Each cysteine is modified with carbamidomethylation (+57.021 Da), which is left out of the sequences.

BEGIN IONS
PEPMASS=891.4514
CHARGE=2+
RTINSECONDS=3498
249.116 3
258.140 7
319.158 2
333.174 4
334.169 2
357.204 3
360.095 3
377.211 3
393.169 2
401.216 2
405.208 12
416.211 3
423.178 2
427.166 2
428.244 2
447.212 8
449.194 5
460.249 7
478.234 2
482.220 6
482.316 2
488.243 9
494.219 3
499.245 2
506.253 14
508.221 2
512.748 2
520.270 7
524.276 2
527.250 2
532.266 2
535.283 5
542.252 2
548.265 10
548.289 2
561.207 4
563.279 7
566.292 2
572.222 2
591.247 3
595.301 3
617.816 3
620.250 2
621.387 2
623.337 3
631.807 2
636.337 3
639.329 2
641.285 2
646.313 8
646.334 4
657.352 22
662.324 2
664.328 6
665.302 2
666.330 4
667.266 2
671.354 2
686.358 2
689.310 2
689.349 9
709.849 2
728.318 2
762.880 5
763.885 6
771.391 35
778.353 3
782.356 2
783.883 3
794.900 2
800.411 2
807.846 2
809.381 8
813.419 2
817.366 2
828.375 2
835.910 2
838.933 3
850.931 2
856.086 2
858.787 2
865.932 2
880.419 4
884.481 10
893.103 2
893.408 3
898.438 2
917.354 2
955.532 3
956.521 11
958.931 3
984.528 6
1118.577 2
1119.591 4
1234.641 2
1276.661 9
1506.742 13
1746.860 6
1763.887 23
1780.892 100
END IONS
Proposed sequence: TGVFTGTYAINPLNGEK (99%)
Modifications: none; Molecular formula: C80H124N20O26; Mass error: -6.3 ppm; Share of listed intensity explained: 38%; Cleavages seen: 12 of 16; Observed mass: 1780.888 Da; Stretches of unproven order: T1-V3, P12-L13, E16-K17
Ion assignments: y7+ (771.39), y6+ (657.35), b5+ (506.25), b15+ (1506.74), b4+ (405.21), y8+ (884.48), b5-H2O+ (488.24), y12+ (1276.66), y13++ (689.35), b8-H2O+ (809.38), b7-H2O+ (646.31), y4+ (447.21), b6+ (563.28), b3+ (258.14), b7+ (664.33), a6+ (535.28), y14++ (762.88), y3+ (333.17), b9-H2O+ (880.42), y9+ (955.53), y6-H2O+ (639.33), y10+ (1118.58), b9+ (898.44)

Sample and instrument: Peptides were generated by digestion with trypsin.